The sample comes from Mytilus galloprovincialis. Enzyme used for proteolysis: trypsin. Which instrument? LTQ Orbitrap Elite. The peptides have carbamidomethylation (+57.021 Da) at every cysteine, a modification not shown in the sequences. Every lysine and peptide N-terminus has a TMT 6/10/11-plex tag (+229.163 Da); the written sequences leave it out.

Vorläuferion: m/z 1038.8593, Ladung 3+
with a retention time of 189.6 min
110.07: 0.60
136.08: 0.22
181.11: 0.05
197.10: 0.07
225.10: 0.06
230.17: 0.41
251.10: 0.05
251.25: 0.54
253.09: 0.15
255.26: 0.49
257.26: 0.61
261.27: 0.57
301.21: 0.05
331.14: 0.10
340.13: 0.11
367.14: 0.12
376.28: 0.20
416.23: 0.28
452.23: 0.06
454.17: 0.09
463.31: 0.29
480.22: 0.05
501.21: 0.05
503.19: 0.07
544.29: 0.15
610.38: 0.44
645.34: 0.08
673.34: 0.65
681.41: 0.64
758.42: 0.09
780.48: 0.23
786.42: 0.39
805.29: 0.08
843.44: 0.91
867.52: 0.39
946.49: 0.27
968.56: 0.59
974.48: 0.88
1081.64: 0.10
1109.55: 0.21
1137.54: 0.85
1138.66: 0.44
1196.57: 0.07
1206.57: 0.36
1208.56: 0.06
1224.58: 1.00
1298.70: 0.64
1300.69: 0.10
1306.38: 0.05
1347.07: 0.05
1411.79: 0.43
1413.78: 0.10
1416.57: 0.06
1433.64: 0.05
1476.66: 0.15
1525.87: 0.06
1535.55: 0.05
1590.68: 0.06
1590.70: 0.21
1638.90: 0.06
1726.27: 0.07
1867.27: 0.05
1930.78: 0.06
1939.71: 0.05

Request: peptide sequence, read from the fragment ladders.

Since the precursor at m/z 1038.8593 has charge 3+, its neutral mass is 3113.556 Da.

Stepping through the y ions from the C-terminus, beginning from water plus a proton (19.018):
y1 376.28: +357.26 = K(+229.16)
y2 463.31: +87.03 = S
y3 610.38: +147.07 = F
y4 681.41: +71.03 = A
y5 780.48: +99.07 = V
y6 867.52: +87.04 = S
y7 968.56: +101.04 = T
y8 1081.64: +113.08 = L/I
y9 1138.66: +57.02 = G
y10 1298.70: +160.04 = C(+57.02)
y11 1411.79: +113.09 = L/I
y13 1638.90: +227.11 = possibly L/I + N, or Q + V (order not shown)
What is left from the last y ion to MH+: 1475.66 = an unassigned stretch

The b-ion series, read from the N-terminus, with a start of 1.007 (one proton):
b1 301.21: +300.20 = A with the terminal +229.16
b2 416.23: +115.02 = D
b3 544.29: +128.06 = Q
b4 673.34: +129.05 = E
b5 786.42: +113.08 = L/I
b6 843.44: +57.02 = G
b7 974.48: +131.04 = M
b8 1137.54: +163.06 = Y
b9 1224.58: +87.04 = S
b11 1476.66: +252.08 = possibly D + H (order not shown)
b12 1590.70: +114.04 = N

Between the cleavages of b 1590.70 and y 1411.79, by the precursor mass: 113.08 = L/I

The steps fix ADQELGMYS[252.08]NLLCGLTSVAFSK, where a mass stands for residues that they leave open. Leu and Ile weigh the same, so both are written L.

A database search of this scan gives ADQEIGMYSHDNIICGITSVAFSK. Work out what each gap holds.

The gap of 252.08 is HD, calculated 252.086.
Total: 3113.557 Da calculated, 3113.556 Da from the precursor.

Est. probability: 99%
Identified fragments: 110.07 -> immonium H | 136.08 -> immonium Y | 197.10 -> int SH-CO | 225.10 -> int SH | 230.17 -> tag ion | 251.10 -> int YS | 253.09 -> int HD | 301.21 -> b1+ | 331.14 -> int ICG | 340.13 -> int SHD | 367.14 -> int HDN | 376.28 -> y1+ | 416.23 -> b2+ | 454.17 -> int SHDN | 463.31 -> y2+ | 480.22 -> int HDNI | 503.19 -> int YSHD | 544.29 -> b3+ | 610.38 -> y3+ | 645.34 -> a4+ | 673.34 -> b4+ | 681.41 -> y4+ | 758.42 -> a5+ | 780.48 -> y5+ | 786.42 -> b5+ | 843.44 -> b6+ | 867.52 -> y6+ | 946.49 -> a7+ | 968.56 -> y7+ | 974.48 -> b7+ | 1081.64 -> y8+ | 1109.55 -> a8+ | 1137.54 -> b8+ | 1138.66 -> y9+ | 1196.57 -> a9+ | 1206.57 -> b9-H2O+ | 1208.56 -> b20-H2O++ | 1224.58 -> b9+ | 1298.70 -> y10+ | 1411.79 -> y11+ | 1476.66 -> b11+ | 1590.70 -> b12+ | 1638.90 -> y13+